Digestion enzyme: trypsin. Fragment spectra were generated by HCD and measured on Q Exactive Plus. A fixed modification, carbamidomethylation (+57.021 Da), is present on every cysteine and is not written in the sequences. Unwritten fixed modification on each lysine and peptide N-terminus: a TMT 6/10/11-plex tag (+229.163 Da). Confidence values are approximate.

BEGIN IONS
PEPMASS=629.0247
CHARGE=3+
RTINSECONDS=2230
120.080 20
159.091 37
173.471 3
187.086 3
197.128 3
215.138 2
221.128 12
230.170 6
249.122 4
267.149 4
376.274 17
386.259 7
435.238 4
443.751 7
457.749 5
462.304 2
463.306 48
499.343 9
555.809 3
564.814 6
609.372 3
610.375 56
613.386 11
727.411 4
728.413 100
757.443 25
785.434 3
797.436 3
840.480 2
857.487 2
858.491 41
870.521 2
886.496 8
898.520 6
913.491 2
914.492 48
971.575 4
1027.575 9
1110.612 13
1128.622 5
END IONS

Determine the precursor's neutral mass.
1884.052 Da, where the mass equals 3 times (m/z − 1.00728).

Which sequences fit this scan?
GVLNDWITFFSK, probability 0.99

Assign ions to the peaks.
- 120.080: F immonium
- 159.091: W immonium
- 197.128: int. IT-H2O
- 215.138: int. IT
- 221.128: int. TF-CO
- 230.170: whole tag
- 249.122: int. TF
- 376.274: y1
- 386.259: b2
- 463.306: y2
- 499.343: b3
- 610.375: y3
- 613.386: b4
- 728.413: b5
- 757.443: y4
- 840.480: y5-H2O
- 858.491: y5
- 886.496: a6
- 914.492: b6
- 971.575: y6
- 1027.575: b7
- 1110.612: b8-H2O
- 1128.622: b8

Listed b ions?
b2, b3, b4, b5, b6, b7 and b8.

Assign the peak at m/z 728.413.
At m/z 728.413 the ion is b5, which denotes the first 5 residues (GVLND), charge 1+.

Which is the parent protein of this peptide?
Putative heme binding protein (CTHT_0052070, G0SDK1, Chaetomium thermophilum), residues 95 to 106.